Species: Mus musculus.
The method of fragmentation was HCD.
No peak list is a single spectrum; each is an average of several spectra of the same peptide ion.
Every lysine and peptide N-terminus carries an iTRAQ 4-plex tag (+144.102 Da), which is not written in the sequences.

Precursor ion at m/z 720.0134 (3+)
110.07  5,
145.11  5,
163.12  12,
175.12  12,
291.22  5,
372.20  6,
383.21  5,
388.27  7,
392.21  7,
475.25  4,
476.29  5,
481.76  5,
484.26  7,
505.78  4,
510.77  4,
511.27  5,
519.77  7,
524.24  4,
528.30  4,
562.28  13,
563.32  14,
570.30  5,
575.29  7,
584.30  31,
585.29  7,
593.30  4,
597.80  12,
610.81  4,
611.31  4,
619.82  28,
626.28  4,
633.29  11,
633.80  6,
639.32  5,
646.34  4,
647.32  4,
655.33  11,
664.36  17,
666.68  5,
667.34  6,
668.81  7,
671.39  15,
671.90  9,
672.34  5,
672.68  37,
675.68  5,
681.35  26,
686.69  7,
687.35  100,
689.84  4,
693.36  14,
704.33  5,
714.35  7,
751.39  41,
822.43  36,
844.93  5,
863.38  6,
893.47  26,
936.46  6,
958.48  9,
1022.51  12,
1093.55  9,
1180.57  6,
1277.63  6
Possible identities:
#1 GTS[Phospho]RPGTPSAEAASTSSTLR: 70%
#2 GT[Phospho]SRPGTPSAEAASTSSTLR: 25%
The site of the modification is ambiguous.
Protein match: General transcription factor IIF subunit 1 (Gtf2f1, Q3THK3); Organism: Mus musculus
Ions assigned (top candidate):
ion	m/z
y1	175.12
y4	476.29
y5	563.32
y6	664.36
y7	751.39
y8	822.43
y9	893.47
y10	1022.51
y11	1093.55
y12	1180.57
y13	1277.63
y13^2	639.32
y14^2	689.84
y17^2	844.93
b4	626.28
b11^2	633.29
b12^2	668.81
b13^2	704.33
b3-98	372.20
b4-98	528.30
b7-18	863.38
b7-98^2	392.21
b9-98^2	484.26
b9-18^2	524.24
b10-98^2	519.77
b11-98^2	584.30
b12-98^2	619.82
b13-98^2	655.33
prec-98^3	687.35
intact tag	145.11
b11^2+i	633.80